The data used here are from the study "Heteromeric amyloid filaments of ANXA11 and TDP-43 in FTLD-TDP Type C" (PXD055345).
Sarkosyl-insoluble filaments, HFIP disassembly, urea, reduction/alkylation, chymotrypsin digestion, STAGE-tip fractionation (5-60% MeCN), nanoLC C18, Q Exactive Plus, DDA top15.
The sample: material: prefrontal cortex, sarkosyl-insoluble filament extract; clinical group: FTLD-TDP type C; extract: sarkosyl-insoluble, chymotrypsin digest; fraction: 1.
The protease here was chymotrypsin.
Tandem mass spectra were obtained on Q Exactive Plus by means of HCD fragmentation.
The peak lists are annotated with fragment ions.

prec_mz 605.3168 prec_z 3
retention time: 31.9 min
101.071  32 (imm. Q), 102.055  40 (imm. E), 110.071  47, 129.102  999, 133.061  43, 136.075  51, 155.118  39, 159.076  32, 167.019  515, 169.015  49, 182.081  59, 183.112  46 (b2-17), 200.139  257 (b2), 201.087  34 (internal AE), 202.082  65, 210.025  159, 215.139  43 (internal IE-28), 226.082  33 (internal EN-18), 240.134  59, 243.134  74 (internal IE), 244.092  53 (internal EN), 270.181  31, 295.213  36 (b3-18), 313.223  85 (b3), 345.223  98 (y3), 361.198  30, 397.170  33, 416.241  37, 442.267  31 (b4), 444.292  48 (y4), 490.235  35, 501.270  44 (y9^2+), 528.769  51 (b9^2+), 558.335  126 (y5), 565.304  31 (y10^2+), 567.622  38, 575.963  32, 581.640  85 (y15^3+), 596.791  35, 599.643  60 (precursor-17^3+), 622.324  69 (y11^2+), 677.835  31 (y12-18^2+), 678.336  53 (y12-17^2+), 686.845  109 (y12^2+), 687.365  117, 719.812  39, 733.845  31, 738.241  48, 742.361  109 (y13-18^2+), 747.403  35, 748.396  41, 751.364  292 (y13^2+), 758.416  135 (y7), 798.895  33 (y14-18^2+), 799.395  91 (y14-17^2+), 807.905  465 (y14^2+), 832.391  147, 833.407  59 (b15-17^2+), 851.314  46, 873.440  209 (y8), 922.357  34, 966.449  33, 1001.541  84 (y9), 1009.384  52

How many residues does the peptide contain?
16 residues.

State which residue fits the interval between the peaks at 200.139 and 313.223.
Here the gap is 113.084, a match for leucine or isoleucine (L/I) with its residue mass of 113.084.

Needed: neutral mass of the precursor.
That works out to 1812.929 Da: (m/z − 1.00728) × 3.

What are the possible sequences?
1) AKIEENQKDAENVGRL	almost certain